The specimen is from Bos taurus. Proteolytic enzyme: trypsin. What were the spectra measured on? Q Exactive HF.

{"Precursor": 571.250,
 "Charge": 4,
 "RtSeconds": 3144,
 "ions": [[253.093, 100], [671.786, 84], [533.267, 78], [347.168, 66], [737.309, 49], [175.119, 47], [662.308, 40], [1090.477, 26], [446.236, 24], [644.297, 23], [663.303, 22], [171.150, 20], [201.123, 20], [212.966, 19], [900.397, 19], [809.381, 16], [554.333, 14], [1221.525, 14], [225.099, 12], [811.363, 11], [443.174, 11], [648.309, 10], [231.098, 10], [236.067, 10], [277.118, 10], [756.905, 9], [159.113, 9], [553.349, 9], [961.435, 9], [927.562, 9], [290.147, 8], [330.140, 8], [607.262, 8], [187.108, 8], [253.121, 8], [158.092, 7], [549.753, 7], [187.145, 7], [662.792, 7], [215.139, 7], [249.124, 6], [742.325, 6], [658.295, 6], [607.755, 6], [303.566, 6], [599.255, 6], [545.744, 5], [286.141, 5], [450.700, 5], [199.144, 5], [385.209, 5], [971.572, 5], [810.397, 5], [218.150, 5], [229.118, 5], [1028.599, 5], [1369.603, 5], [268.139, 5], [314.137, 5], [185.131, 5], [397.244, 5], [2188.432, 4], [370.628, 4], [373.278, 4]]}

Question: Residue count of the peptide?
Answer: 20 amino acid residues.

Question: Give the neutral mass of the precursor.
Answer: Evaluating 4 × (m/z − 1.00728) gives 2280.971 Da.

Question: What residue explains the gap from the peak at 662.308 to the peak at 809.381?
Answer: gap=147.073; residue=phenylalanine (F); residue mass=147.068

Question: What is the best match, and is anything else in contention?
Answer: DHPDLQGHPTDEMFESVGDR (confident, 99%)

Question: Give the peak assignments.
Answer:
158.092 y1-NH3
159.113 internal SV-CO
175.119 y1
187.108 internal SV
201.123 internal DL-CO
225.099 a2
229.118 internal DL
249.124 internal FE-CO
253.093 b2
277.118 internal FE
290.147 y2
314.137 internal PTD
330.140 y3-NH3
347.168 y3
443.174 internal PTDE
446.236 y4
450.700 b8²⁺
533.267 y5
549.753 b10²⁺
607.262 b11²⁺
644.297 y6-H2O
648.309 internal PDLQGH
662.308 y6
671.786 b12²⁺
737.309 b13²⁺
809.381 y7
900.397 b8

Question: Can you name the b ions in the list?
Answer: b2, b8, b10, b11, b12 and b13.

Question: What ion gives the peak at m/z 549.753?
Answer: Ion: b10²⁺. m/z: 549.753. Corresponds to the first 10 residues (DHPDLQGHPT), charge 2+.

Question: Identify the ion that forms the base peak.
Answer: m/z 253.093 = b2; the first 2 residues (DH), charge 1+.

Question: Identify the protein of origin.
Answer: Lectin, mannose binding 1 (LMAN1, F1ME46), residues 368 to 387.